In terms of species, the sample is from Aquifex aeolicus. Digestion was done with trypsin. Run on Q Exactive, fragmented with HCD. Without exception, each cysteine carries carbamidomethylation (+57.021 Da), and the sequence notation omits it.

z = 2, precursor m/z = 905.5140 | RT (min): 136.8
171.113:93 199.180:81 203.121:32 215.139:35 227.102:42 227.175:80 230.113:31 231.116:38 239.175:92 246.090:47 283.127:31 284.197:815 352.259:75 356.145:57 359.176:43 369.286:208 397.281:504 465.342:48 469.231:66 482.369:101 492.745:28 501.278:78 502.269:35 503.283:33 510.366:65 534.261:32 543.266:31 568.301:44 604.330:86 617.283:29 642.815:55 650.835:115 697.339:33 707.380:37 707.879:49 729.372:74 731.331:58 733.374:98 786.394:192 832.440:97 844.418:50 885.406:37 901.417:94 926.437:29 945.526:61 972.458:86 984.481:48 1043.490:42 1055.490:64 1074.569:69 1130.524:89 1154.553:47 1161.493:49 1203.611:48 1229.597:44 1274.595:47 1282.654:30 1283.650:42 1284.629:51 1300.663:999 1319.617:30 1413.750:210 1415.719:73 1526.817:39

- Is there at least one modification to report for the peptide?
  None.

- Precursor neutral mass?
  1809.013 Da, found by subtracting 1.00728 from the m/z and multiplying the difference by 2.

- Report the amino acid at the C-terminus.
  Lysine [K].

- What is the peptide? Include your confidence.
  GLLILPEEIVETQEVK
Confidence: confident

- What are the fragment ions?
  1300.663	y11
284.197	b3
397.281	b4
1413.750	y12
369.286	a4
650.835	y11++
482.369	a5
733.374	y6
832.440	y7
171.113	b2
604.330	y5
199.180	int(LL-CO)
227.175	int(LL)
1074.569	y9
469.231	int(LPEE)
510.366	b5
945.526	y8
356.145	int(PEE)
707.879	y12++ M+1
1203.611	y10
568.301	int(PEEIV)
1283.650	y11-H2O M+1
227.102	int(PE)
707.380	y12++
503.283	y4
697.339	int(PEEIVE)
230.113	int(TQ)
1282.654	y11-H2O

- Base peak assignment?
  m/z 1300.663 is due to y11, that is, the last 11 residues (PEEIVETQEVK), charge 1+.

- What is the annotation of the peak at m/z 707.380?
  The m/z 707.380 peak is y12++, meaning the last 12 residues (LPEEIVETQEVK), charge 2+.

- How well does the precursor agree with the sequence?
  The theoretical value, m/z 905.5140, yields a relative error of 0.0 ppm.